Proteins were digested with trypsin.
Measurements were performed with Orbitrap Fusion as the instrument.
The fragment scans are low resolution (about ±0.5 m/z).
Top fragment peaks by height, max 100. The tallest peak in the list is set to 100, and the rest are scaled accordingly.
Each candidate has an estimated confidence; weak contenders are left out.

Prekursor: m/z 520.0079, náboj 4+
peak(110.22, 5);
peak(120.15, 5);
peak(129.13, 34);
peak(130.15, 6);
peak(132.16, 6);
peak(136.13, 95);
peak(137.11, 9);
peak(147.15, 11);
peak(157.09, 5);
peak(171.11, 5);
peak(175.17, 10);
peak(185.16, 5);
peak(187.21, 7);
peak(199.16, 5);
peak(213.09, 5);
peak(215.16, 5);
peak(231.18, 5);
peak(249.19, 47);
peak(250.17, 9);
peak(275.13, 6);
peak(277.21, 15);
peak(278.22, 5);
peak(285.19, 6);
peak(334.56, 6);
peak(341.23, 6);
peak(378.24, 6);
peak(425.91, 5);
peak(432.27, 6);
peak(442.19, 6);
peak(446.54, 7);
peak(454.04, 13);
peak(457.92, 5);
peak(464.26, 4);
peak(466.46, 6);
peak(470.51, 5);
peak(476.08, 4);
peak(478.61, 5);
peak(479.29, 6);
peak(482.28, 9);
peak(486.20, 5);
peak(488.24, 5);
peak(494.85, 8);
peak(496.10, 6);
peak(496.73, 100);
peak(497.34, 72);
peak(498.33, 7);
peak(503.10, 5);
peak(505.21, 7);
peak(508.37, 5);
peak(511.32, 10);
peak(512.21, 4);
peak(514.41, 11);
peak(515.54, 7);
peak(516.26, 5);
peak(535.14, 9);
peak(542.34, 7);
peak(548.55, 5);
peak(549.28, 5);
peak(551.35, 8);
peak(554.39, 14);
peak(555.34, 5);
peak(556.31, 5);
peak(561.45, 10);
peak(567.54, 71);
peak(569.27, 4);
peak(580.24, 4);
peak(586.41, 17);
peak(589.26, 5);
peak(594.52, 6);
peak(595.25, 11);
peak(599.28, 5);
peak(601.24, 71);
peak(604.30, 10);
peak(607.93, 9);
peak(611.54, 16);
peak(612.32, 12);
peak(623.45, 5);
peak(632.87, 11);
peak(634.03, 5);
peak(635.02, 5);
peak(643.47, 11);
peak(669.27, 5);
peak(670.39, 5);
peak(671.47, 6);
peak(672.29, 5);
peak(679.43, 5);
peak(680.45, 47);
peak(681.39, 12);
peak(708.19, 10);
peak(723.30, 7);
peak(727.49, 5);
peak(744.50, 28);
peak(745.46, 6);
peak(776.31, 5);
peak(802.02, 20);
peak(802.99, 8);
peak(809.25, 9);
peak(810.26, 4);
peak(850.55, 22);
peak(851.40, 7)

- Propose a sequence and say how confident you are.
  YLTPDKHDDIRQEQYR
Confidence: 99%

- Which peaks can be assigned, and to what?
  136.13 [Y immonium], 175.17 [y1], 249.19 [a2], 277.21 [b2], 378.24 [b3], 454.04 [y10+++], 496.73 [y11+++ or y7++], 554.39 [y8++], 567.54 [y13+++], 595.25 [y4], 601.24 [y14+++], 680.45 [y10++], 723.30 [y5], 744.50 [y11++], 802.02 [y12++], 850.55 [y13++]